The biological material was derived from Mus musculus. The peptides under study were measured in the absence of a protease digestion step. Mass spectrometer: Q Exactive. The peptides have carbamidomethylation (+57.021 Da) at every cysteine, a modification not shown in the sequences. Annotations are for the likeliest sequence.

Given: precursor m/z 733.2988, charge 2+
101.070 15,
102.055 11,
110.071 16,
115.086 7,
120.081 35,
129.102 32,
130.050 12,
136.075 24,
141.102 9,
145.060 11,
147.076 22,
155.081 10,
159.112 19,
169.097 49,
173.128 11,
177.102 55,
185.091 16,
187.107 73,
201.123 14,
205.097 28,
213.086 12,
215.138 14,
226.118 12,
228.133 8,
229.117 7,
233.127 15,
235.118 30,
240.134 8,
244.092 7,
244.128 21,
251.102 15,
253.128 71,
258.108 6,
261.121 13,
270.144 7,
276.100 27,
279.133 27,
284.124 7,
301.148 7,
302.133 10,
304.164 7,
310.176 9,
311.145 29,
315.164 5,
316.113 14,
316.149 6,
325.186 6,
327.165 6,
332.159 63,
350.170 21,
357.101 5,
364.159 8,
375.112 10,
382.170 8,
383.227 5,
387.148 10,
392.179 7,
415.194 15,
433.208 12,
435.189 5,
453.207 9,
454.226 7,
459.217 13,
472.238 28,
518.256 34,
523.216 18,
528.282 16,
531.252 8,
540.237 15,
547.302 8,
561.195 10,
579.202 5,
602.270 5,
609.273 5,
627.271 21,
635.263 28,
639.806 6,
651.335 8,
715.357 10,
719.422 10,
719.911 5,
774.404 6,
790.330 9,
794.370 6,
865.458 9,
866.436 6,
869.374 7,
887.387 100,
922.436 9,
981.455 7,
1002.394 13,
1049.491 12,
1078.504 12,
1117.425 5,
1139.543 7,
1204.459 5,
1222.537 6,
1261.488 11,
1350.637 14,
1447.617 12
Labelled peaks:
mz,ion
253.128,y2
382.170,y3
453.207,y4
540.237,y5
627.271,y6
790.330,y7
887.387,y8
1117.425,y10
1204.459,y11
1261.488,y12
205.097,b2
579.202,b6
235.118,y2-H2O
364.159,y3-H2O
869.374,y8-H2O
435.189,y8-H2O(2+)
561.195,b6-H2O
177.102,a2
375.112,internal-GSDD
635.263,internal-PYSSAE
102.055,Imm-E
110.071,Imm-H
120.081,Imm-F
136.075,Imm-Y
Best hit: GFGSDDPYSSAEPH [0.99]
Modifications: none | Formula: C63H84N16O25 | Mass error: +2.5 ppm | Protein: Transcription intermediary factor 1-beta (Trim28, Q62318) | Location: 451-464 | Species: Mus musculus | Measured neutral mass: 1464.583 Da